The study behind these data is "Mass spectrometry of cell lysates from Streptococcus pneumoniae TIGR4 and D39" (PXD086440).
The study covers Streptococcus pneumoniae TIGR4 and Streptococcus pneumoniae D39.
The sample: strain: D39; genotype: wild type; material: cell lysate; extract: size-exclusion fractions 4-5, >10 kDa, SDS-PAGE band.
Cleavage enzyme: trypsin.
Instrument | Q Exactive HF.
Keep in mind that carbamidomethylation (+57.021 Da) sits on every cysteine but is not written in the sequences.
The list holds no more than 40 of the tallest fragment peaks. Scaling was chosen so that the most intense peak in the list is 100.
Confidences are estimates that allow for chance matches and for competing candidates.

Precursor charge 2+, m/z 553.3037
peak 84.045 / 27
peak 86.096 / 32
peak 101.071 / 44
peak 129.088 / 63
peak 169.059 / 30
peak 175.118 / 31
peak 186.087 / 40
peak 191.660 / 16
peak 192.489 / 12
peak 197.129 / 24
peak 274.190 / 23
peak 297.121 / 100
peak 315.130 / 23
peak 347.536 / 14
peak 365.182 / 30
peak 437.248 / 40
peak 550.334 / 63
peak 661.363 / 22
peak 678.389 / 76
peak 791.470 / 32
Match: EGQIQIYVR (confidence 0.99)
PTMs: none
Elemental formula: C49H80N14O15
Bonds covered: 6 of 8
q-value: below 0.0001
Protein's organism: Streptococcus pneumoniae
Neutral mass: 1104.593 Da
Order not shown by the fragments: E1-Q3
Peak identities: imm E-H2O at 84.045, imm L/I at 86.096, imm Q at 101.071, b2-H2O at 169.059, y1 at 175.118, int GQ at 186.087, y2 at 274.190, b3-H2O at 297.121, b3 at 315.130, y3 at 437.248, y4 at 550.334, y5-NH3 at 661.363, y5 at 678.389, y6 at 791.470